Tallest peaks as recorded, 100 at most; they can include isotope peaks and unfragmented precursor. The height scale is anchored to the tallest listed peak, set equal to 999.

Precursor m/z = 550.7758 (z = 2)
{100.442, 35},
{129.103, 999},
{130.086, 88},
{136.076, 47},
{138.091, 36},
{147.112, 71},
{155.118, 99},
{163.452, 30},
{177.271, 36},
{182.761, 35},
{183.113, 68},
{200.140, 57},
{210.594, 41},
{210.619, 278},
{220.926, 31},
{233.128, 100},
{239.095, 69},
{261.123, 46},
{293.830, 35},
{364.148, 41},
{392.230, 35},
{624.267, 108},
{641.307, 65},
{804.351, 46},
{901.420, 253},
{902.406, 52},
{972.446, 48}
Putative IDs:
- KAPYYEAMK (high, 99%)
Precursor error: -0.2 ppm; Share of listed intensity explained: 68%; Bond coverage: 5 of 8; Source protein: ATP-dependent helicase/nuclease subunit A (addA, P23478); Position in protein: 667-675; Stretches of unproven order: Y5-M8
Peaks accounted for: 129.10: y1-H2O+, 901.42: y7+, 624.27: y5-NH3+, 130.09: y1-NH3+, 147.11: y1+, 183.11: b2-NH3+, 641.31: y5+, 200.14: b2+, 972.45: y8+, 136.08: imm. Y, 261.12: y2-NH3+, 804.35: y6+, 364.15: YEA internal

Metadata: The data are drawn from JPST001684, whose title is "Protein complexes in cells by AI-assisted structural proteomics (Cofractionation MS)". Organism(s): Bacillus subtilis subsp. subtilis str. 168. The sample: strain: 168. Protease for the digest: trypsin. Instrument of acquisition: Q Exactive.